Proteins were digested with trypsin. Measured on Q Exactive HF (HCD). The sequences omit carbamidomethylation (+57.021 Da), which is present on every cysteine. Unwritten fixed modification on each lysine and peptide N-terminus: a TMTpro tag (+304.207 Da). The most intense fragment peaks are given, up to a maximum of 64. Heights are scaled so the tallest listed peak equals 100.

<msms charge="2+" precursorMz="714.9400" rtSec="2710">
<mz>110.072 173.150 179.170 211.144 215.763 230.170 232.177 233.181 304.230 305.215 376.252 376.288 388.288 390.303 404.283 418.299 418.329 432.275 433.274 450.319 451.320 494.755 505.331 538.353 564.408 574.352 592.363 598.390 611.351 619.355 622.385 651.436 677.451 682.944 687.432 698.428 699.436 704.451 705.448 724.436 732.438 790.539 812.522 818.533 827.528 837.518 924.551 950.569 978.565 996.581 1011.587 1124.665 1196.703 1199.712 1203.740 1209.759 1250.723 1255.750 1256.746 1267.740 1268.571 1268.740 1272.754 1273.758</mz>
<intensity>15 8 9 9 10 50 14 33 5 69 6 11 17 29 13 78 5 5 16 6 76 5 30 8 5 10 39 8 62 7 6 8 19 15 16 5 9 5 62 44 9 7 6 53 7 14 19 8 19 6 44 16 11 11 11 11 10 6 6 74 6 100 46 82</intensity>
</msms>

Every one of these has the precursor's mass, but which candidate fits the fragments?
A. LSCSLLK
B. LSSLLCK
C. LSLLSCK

B, peptide LSSLLCK. For the b and y ions, the match counts are 7 for A, 12 for B and 8 for C.

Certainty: 99%
Fragment matches: 305.22 [tag ion]; 390.30 [a1]; 418.30 [b1]; 451.32 [y1]; 505.33 [b2]; 574.35 [b3-H2O]; 592.36 [b3]; 611.35 [y2]; 677.45 [a4]; 687.43 [b4-H2O]; 705.45 [b4]; 724.44 [y3]; 790.54 [a5]; 818.53 [b5]; 837.52 [y4]; 924.55 [y5]; 950.57 [a6]; 978.57 [b6]; 1011.59 [y6]